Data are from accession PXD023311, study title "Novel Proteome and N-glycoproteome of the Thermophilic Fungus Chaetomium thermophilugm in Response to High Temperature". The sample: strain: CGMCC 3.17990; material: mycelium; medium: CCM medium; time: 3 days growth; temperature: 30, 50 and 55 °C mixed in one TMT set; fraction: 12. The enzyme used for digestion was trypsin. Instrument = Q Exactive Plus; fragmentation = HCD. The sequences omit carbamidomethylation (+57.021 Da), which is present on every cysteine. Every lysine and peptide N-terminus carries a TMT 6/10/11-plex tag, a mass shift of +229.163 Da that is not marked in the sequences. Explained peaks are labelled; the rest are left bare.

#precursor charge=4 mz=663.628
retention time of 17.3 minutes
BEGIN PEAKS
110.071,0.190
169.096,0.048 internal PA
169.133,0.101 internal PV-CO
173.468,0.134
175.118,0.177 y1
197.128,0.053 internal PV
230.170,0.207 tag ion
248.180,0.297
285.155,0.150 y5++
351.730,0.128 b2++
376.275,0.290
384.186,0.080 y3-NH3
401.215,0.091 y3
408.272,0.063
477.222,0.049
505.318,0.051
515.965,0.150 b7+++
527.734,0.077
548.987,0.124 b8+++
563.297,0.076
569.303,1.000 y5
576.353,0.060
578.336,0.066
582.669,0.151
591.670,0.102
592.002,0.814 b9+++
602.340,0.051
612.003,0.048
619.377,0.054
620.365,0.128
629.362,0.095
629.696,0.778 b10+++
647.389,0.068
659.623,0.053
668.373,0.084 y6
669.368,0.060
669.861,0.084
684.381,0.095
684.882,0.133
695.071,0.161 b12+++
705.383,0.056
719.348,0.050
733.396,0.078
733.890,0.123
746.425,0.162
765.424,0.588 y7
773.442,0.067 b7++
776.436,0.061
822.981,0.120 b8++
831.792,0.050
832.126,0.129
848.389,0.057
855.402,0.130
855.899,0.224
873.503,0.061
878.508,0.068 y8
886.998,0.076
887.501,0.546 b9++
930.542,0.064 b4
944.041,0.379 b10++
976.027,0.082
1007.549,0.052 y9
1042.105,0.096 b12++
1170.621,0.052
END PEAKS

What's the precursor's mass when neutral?
It is 2650.483 Da, since (m/z − 1.00728) × 4 gives that value.

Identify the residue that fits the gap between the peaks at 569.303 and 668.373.
A residue mass of 99.068, that of valine (V), matches the observed gap of 99.070.

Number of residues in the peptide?
It contains 17 residues.

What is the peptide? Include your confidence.
KDNNKEEVELPVPAPER
Probability: 0.99
Other contenders: none

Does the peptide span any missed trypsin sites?
The chain stayed uncut after K1 and K5, which makes 2.

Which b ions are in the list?
b2, b4, b7, b8, b9, b10 and b12.

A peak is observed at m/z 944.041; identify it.
At m/z 944.041 the ion is b10++, which denotes the first 10 residues (KDNNKEEVEL), charge 2+.

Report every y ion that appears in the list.
y1, y3, y5, y6, y7, y8 and y9.